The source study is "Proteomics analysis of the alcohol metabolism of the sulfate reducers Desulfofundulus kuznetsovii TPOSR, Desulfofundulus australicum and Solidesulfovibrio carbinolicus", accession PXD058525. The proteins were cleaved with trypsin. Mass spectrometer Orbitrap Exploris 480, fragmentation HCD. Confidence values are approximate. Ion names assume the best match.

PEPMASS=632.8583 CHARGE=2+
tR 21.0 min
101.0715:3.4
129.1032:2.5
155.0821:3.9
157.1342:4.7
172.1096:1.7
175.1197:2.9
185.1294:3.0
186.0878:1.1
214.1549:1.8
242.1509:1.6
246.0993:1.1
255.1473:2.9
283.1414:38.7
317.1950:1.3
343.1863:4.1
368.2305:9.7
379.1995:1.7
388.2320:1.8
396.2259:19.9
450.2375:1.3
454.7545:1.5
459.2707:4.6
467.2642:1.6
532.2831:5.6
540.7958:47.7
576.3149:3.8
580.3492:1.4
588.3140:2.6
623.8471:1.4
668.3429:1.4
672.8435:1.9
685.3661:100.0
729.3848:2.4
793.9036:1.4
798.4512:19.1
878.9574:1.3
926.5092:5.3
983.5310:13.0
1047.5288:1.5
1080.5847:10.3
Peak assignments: y1 +R 175.12 | y3 +AA 317.20 | y4 +A 388.23 | y5 +A 459.27 | y6 +E 588.31 | y7 +P 685.37 | y7++ 343.19 | y8 +L 798.45 | y9 +Q 926.51 | y10 +G 983.53 | y11 +P 1080.58 | y11++ 540.80 | y12++ +A 576.31 | b2 +LA 185.13 | b5 +PGQ 467.26 | b6 +L 580.35 | y7-NH3 668.34 | y9-H2O++ 454.75 | y11-NH3++ 532.28 | b5-NH3 450.24 | a2 157.13 | precursor-H2O++ 623.85 | PG internal 155.08 | GQ internal 186.09 | QL-CO internal 214.15 | QL internal 242.15 | PGQ internal 283.14 | PGQL internal 396.23 | imm Q 101.07
Call: LAPGQLPEAAAAR - 0.99
Molecular formula: C55H93N17O17; Error: +6.7 ppm; Bonds covered: 11 of 12; Source protein: Histidine kinase (C3Y92_01650, A0A4P6HG38); Protein positions: 291-303; Order taken from the database: none